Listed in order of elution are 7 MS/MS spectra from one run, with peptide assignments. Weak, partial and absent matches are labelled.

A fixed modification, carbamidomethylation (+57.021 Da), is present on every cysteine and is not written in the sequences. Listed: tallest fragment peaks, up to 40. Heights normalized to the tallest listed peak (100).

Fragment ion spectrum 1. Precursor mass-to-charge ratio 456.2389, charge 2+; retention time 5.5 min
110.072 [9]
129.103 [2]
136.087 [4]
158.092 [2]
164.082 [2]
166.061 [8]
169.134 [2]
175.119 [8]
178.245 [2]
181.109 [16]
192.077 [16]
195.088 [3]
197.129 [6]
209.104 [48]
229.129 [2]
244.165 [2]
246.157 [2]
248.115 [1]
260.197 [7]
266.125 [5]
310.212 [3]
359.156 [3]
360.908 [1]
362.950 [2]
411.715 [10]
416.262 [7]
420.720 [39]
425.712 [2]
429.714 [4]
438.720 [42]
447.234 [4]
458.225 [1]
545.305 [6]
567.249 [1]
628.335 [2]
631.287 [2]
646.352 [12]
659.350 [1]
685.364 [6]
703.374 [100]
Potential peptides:
1) AHVQETAR (55%)
Fragment ions: {"110.072": "immonium H", "158.092": "y1-NH3", "175.119": "y1", "181.109": "a2", "209.104": "b2", "229.129": "y2-NH3", "246.157": "y2", "359.156": "int(QET)", "411.715": "y7-H2O 2+", "420.720": "y7 2+", "447.234": "parent-H2O 2+", "458.225": "int(VQET)", "685.364": "y6-H2O", "703.374": "y6"}

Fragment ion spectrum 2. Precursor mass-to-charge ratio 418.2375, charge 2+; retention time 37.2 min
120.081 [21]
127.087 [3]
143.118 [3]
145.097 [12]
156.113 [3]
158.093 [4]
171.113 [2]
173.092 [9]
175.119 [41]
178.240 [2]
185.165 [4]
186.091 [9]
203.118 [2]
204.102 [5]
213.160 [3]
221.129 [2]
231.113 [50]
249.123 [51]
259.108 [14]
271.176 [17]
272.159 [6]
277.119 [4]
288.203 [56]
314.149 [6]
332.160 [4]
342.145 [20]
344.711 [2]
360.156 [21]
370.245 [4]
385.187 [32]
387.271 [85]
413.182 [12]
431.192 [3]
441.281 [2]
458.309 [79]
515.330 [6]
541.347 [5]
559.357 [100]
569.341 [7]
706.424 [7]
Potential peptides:
1) EFTAVIR (98%)
Fragment ions: {"120.081": "immonium F", "143.118": "int(AV-CO)", "145.097": "int(TA-CO)", "158.093": "y1-NH3", "171.113": "int(AV)", "173.092": "int(TA)", "175.119": "y1", "185.165": "int(VI-CO)", "213.160": "int(VI)", "249.123": "a2", "259.108": "b2-H2O", "271.176": "y2-NH3", "272.159": "int(TAV)", "277.119": "b2", "288.203": "y2", "344.711": "y6-H2O 2+", "360.156": "b3-H2O", "370.245": "y3-NH3", "387.271": "y3", "431.192": "b4-H2O", "441.281": "y4-NH3", "458.309": "y4", "541.347": "y5-H2O", "559.357": "y5", "706.424": "y6"}

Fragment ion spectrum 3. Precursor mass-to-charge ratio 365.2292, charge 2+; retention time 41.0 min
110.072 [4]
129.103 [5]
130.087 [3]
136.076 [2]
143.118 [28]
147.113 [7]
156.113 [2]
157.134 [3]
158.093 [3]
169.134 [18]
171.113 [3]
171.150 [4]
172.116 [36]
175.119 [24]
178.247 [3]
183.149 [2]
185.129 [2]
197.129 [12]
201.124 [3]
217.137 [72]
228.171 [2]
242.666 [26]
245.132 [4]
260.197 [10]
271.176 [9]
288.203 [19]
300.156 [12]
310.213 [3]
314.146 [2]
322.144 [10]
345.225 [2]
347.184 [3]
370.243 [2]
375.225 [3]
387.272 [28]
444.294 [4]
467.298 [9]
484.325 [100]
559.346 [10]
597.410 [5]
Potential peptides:
1) GIALDIK (45%)
Fragment ions: {"129.103": "y1-H2O", "130.087": "y1-NH3", "143.118": "a2", "147.113": "y1", "171.113": "b2", "260.197": "y2", "375.225": "y3", "559.346": "y5"}

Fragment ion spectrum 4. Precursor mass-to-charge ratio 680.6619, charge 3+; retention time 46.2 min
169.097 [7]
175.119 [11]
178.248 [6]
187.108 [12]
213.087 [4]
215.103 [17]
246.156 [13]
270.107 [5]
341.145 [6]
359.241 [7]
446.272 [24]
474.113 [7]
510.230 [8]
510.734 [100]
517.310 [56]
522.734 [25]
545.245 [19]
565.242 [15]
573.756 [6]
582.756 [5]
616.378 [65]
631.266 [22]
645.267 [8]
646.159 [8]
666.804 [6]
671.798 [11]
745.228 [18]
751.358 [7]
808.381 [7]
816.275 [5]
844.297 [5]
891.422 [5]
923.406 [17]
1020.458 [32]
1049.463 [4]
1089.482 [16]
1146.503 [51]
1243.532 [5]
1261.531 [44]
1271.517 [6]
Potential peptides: unidentified

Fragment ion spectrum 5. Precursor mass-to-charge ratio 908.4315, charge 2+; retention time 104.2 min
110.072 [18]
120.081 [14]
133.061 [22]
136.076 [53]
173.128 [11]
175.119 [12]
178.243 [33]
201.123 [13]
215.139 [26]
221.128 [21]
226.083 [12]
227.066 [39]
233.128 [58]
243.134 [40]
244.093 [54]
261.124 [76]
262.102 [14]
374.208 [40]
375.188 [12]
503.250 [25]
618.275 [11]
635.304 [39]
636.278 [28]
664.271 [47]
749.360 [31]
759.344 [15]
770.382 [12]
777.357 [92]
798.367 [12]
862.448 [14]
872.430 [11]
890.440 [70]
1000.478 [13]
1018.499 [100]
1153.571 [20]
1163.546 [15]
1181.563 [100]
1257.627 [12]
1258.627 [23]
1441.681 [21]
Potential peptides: unidentified

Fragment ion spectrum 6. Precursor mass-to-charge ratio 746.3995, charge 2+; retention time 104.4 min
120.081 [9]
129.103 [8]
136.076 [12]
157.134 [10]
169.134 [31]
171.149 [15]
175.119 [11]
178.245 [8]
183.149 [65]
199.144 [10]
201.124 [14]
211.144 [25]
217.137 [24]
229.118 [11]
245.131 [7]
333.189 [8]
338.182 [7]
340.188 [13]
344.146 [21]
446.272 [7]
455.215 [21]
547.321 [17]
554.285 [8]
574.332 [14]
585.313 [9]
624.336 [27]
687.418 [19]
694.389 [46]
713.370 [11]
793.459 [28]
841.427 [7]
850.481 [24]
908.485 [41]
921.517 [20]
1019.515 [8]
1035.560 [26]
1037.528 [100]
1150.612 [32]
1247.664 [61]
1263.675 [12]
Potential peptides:
1) VELDVGWKAVYGR (50%)
Fragment ions: {"136.076": "immonium Y", "175.119": "y1", "201.124": "a2", "229.118": "b2", "1035.560": "y9", "1150.612": "y10", "1263.675": "y11"}

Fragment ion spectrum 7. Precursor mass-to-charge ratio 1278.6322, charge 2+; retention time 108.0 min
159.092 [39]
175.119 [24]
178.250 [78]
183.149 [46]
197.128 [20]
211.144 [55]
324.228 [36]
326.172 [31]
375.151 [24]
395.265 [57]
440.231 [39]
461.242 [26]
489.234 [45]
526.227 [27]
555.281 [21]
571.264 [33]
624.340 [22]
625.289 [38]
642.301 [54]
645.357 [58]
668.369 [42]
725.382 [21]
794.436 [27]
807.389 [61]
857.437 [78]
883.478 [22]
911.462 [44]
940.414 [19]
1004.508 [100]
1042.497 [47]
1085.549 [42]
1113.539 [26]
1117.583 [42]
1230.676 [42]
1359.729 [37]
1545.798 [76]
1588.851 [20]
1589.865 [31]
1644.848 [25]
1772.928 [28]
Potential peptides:
1) VTWPDGQGAVWELIFPDIEEVR (90%)
Fragment ions: {"159.092": "immonium W", "175.119": "y1", "326.172": "int(PDI)", "526.227": "int(PDGQGA)", "645.357": "y5", "857.437": "y7", "1004.508": "y8", "1085.549": "y19 2+", "1117.583": "y9", "1230.676": "y10", "1359.729": "y11", "1545.798": "y12", "1772.928": "y15"}

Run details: The sample derives from Moorella thermoacetica ATCC 39073. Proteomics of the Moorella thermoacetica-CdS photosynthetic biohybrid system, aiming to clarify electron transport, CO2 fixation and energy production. Recorded for this sample: strain: ATCC 39073. Enzyme: trypsin. Spectra were recorded on Orbitrap Fusion Lumos using HCD fragmentation.